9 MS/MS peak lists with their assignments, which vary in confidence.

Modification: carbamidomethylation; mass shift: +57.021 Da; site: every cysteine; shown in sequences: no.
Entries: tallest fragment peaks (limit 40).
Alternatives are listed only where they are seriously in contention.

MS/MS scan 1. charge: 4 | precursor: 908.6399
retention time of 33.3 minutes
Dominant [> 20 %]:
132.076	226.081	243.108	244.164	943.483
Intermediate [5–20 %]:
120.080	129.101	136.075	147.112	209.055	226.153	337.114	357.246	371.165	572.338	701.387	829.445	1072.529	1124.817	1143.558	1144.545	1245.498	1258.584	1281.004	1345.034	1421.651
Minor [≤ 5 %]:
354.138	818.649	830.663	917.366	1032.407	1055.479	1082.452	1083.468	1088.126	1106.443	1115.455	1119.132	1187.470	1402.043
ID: NQQCGLCGHYDNEKETEFYDAENQENTIPK
P(correct): 0.99
Next best: -
Calculated monoisotopic mass: 3630.5264 Da
Precursor error: +1.1 ppm
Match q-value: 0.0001
Protein match: Vitellogenin-6 (vit-6, P18948)
Observed mass: 3630.530 Da
Peaks accounted for: 147.11 (y1 +K), 244.16 (y2 +P), 357.25 (y3 +I), 572.34 (y5 +NT), 701.39 (y6 +E), 829.45 (y7 +Q), 943.48 (y8 +N), 1072.53 (y9 +E), 1143.56 (y10 +A), 1258.58 (y11 +D), 1421.65 (y12 +Y), 243.11 (b2 +NQ), 371.17 (b3 +Q), 917.37 (b15(2+)), 1032.41 (b17(2+) +TE), 1187.47 (b19(2+) +FY), 1345.03 (b22(2+) +DAE), 1402.04 (b23(2+) +N), 129.10 (y1-H2O), 226.15 (y2-H2O), 1055.48 (y9-NH3), 226.08 (b2-NH3), 354.14 (b3-NH3), 120.08 (F immonium), 136.08 (Y immonium)

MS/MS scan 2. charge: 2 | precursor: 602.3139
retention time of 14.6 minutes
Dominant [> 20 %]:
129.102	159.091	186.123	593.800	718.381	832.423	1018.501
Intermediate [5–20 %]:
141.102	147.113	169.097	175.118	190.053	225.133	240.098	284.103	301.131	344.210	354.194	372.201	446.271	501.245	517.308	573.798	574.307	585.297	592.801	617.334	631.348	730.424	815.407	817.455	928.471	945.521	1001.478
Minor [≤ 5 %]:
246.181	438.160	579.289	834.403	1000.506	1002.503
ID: GKWNSNAGTIR
P(correct): 0.99
Next best: -
Calculated monoisotopic mass: 1202.6156 Da
Precursor error: -2.0 ppm
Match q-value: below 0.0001
Protein match: Staphylococcal nuclease domain-containing protein 1 (tsn-1, Q19328)
Observed mass: 1202.613 Da
Peaks accounted for: 175.12 (y1 +R), 446.27 (y4 +GTI), 517.31 (y5 +A), 631.35 (y6 +N), 718.38 (y7 +S), 832.42 (y8 +N), 1018.50 (y9 +W), 573.80 (y10(2+) +K), 186.12 (b2 +GK), 372.20 (b3 +W), 1001.48 (y9-NH3), 501.25 (y9-NH3(2+)), 169.10 (b2-NH3), 354.19 (b3-H2O), 344.21 (a3), 593.80 (prec-NH3(2+)), 301.13 (internal WN), 159.09 (W immonium)

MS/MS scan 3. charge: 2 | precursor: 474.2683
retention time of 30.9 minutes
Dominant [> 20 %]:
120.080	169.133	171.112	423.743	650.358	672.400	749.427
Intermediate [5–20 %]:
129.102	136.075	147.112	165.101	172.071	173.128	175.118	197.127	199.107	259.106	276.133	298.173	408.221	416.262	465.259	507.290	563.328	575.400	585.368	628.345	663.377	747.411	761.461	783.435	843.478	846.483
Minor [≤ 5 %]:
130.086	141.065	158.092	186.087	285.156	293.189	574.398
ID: TPVSFIQR
P(correct): 0.99
Next best: -
Calculated monoisotopic mass: 946.5236 Da
Precursor error: -1.7 ppm
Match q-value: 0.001
Protein match: Uncharacterized RING finger protein C32D5.10 (C32D5.10, Q09268)
Observed mass: 946.522 Da
Peaks accounted for: 175.12 (y1 +R), 416.26 (y3 +IQ), 563.33 (y4 +F), 650.36 (y5 +S), 749.43 (y6 +V), 846.48 (y7 +P), 423.74 (y7(2+)), 199.11 (b2 +TP), 298.17 (b3 +V), 158.09 (y1-NH3), 171.11 (a2), 465.26 (prec-H2O(2+)), 169.13 (internal PV-CO), 197.13 (internal PV), 120.08 (F immonium)

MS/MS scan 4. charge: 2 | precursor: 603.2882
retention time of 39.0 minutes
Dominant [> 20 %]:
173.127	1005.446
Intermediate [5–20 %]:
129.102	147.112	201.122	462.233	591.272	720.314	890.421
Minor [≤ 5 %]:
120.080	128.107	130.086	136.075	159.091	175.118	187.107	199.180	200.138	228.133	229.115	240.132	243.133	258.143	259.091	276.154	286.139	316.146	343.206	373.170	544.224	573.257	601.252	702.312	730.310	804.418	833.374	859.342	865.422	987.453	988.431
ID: SIDGLEEWEK
P(correct): 0.99
Next best: -
Calculated monoisotopic mass: 1204.5612 Da
Precursor error: +0.6 ppm
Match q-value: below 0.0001
Observed mass: 1204.562 Da
Peaks accounted for: 147.11 (y1 +K), 276.15 (y2 +E), 462.23 (y3 +W), 591.27 (y4 +E), 720.31 (y5 +E), 890.42 (y7 +GL), 1005.45 (y8 +D), 201.12 (b2 +SI), 316.15 (b3 +D), 373.17 (b4 +G), 129.10 (y1-H2O), 130.09 (y1-NH3), 258.14 (y2-H2O), 573.26 (y4-H2O), 702.31 (y5-H2O), 173.13 (a2), 229.12 (internal ID), 243.13 (internal LE), 259.09 (internal EE), 286.14 (internal IDG), 159.09 (W immonium)

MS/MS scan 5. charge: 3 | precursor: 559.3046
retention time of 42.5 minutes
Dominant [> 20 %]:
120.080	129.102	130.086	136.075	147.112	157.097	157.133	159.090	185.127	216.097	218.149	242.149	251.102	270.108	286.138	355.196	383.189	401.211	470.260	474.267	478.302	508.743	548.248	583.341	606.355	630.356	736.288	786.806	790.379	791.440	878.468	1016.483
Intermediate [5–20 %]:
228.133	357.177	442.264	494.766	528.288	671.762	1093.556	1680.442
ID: LAGVELSQSGQQFLAK
P(correct): 0.99
Next best: -
Calculated monoisotopic mass: 1674.8941 Da
Precursor error: -1.3 ppm
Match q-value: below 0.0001
Observed mass: 1674.892 Da
Peaks accounted for: 147.11 (y1 +K), 218.15 (y2 +A), 478.30 (y4 +FL), 606.36 (y5 +Q), 791.44 (y7 +GQ), 878.47 (y8 +S), 1093.56 (y10 +SQ), 185.13 (b2 +LA), 242.15 (b3 +G), 470.26 (b5 +VE), 583.34 (b6 +L), 129.10 (y1-H2O), 130.09 (y1-NH3), 494.77 (y9-H2O(2+)), 157.13 (a2), 442.26 (a5), 157.10 (internal GV), 216.10 (internal SQ), 228.13 (internal AGV), 286.14 (internal GVE), 357.18 (internal AGVE), 120.08 (F immonium)

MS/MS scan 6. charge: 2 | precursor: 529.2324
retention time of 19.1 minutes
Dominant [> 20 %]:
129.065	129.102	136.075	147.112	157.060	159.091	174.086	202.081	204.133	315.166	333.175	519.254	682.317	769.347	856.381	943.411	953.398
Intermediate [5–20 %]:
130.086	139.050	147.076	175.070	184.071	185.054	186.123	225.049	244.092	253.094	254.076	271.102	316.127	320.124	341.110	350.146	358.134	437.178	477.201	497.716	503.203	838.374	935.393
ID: NSSSYWEGK
P(correct): 0.99
Next best: -
Calculated monoisotopic mass: 1056.4512 Da
Precursor error: -0.9 ppm
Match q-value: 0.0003
Protein match: Threonine--tRNA ligase, cytoplasmic (tars-1, P52709)
Observed mass: 1056.450 Da
Peaks accounted for: 147.11 (y1 +K), 204.13 (y2 +G), 333.18 (y3 +E), 519.25 (y4 +W), 682.32 (y5 +Y), 769.35 (y6 +S), 856.38 (y7 +S), 943.41 (y8 +S), 202.08 (b2 +NS), 129.10 (y1-H2O), 130.09 (y1-NH3), 186.12 (y2-H2O), 315.17 (y3-H2O), 838.37 (y7-H2O), 184.07 (b2-H2O), 185.05 (b2-NH3), 271.10 (b3-H2O), 358.13 (b4-H2O), 174.09 (a2), 147.08 (internal SS-CO), 157.06 (internal SS-H2O), 175.07 (internal SS), 316.13 (internal WE), 350.15 (internal YW), 437.18 (internal SYW), 136.08 (Y immonium), 159.09 (W immonium)

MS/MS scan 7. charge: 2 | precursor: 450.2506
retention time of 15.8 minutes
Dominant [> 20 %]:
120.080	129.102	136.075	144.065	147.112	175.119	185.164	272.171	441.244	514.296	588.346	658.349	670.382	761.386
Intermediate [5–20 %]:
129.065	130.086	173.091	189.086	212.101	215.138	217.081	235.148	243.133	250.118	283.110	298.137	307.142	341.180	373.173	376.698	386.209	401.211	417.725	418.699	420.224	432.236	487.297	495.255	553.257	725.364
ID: QTGVIEPR
P(correct): 0.99
Next best: -
Calculated monoisotopic mass: 898.4872 Da
Precursor error: -0.6 ppm
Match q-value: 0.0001
Protein match: Endoribonuclease endu-1 (endu-1, Q21109)
Observed mass: 898.487 Da
Peaks accounted for: 175.12 (y1 +R), 272.17 (y2 +P), 401.21 (y3 +E), 514.30 (y4 +I), 670.38 (y6 +GV), 386.21 (b4), 212.10 (b2-H2O), 441.24 (prec-H2O(2+))

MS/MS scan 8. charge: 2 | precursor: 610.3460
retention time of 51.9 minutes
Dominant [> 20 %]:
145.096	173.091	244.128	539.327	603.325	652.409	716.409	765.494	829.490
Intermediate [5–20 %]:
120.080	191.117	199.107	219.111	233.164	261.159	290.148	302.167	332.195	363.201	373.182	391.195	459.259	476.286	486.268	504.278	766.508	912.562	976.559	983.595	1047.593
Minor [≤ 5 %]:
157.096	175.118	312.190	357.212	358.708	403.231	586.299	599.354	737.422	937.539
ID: TAAFLLPIM(ox)AR
P(correct): 0.60
Next best: TAAFLLPIMSR (0.40)
The evidence is split between these peptides.
Observed mass: 1218.677 Da
Peaks accounted for (first sequence): 175.12 (y1 +R), 603.33 (y5), 302.17 (y5(2+)), 716.41 (y6 +L), 358.71 (y6(2+)), 829.49 (y7 +L), 976.56 (y8 +F), 1047.59 (y9 +A), 173.09 (b2 +TA), 244.13 (b3 +A), 391.20 (b4 +F), 504.28 (b5 +L), 539.33 (y5-CH4SO), 586.30 (y5-NH3), 652.41 (y6-CH4SO), 765.49 (y7-CH4SO), 912.56 (y8-CH4SO), 983.60 (y9-CH4SO), 373.18 (b4-H2O), 486.27 (b5-H2O), 599.35 (b6-H2O), 145.10 (a2), 363.20 (a4), 476.29 (a5), 191.12 (internal AF-CO), 219.11 (internal AF), 233.16 (internal FL-CO), 261.16 (internal FL), 290.15 (internal AAF), 332.20 (internal AFL), 403.23 (internal AAFL), 120.08 (F immonium)

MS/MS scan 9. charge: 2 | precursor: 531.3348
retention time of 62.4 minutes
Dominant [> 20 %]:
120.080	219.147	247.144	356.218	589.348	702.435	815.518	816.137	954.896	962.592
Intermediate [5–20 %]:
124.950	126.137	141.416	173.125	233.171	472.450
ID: VFLLEILSK
P(correct): 0.99
Next best: -
Calculated monoisotopic mass: 1060.6532 Da
Precursor error: +1.7 ppm
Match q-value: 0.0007
Protein match: RING-type domain-containing protein (CELE_T05A12.4, H2L0J8)
Observed mass: 1060.655 Da
Peaks accounted for: 589.35 (y5), 702.44 (y6 +L), 815.52 (y7 +L), 962.59 (y8 +F), 247.14 (b2 +VF), 219.15 (a2), 356.22 (internal LLE), 120.08 (F immonium)

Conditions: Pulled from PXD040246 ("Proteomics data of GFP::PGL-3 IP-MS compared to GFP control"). Species: Caenorhabditis elegans. Sample details: material: embryos; treatment: heat stress (26 °C); extract: GFP-Trap immunoprecipitation. The proteins underwent trypsin digestion. Spectra were recorded on Orbitrap Exploris 480 using HCD fragmentation.